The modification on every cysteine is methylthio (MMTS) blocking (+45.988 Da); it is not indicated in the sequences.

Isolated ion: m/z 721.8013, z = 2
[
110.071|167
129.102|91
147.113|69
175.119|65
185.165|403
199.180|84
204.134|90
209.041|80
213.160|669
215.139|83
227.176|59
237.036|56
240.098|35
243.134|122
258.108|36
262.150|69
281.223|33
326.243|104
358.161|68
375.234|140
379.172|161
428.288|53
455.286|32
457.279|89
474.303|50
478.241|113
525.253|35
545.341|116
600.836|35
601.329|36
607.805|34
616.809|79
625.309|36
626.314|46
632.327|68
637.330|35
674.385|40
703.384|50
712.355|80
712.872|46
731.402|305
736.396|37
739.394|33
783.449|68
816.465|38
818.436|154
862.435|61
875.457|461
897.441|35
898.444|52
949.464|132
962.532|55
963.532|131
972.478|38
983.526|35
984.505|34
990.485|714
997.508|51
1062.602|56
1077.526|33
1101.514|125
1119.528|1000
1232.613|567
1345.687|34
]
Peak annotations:
y1-H2O	129.102
y1	147.113
a2	209.041
b2	237.036
y5	632.327
y6	731.402
y7	862.435
y8	949.464
y9	1077.526
Possible sequences:
- SCEQSMVEQLDK, 0.90
Formula: C56H95N15O23S3; Calculated monoisotopic mass: 1441.5887 Da; Error: -0.5 ppm; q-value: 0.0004; Protein match: BRCA2 and CDKN1A interacting protein (Bccip, D3ZB65); Organism: Rattus norvegicus; Order taken from the database: S1-C2, E8-D11

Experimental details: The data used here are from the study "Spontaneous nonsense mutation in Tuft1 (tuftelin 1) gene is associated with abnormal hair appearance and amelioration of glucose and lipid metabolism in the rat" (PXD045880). Origin (species): Rattus norvegicus. The sample: strain: BXH6 recombinant inbred; material: liver; genotype: Tuft1 nonsense mutant. Proteolysis was carried out with trypsin. Setup: Orbitrap Exploris 480, HCD.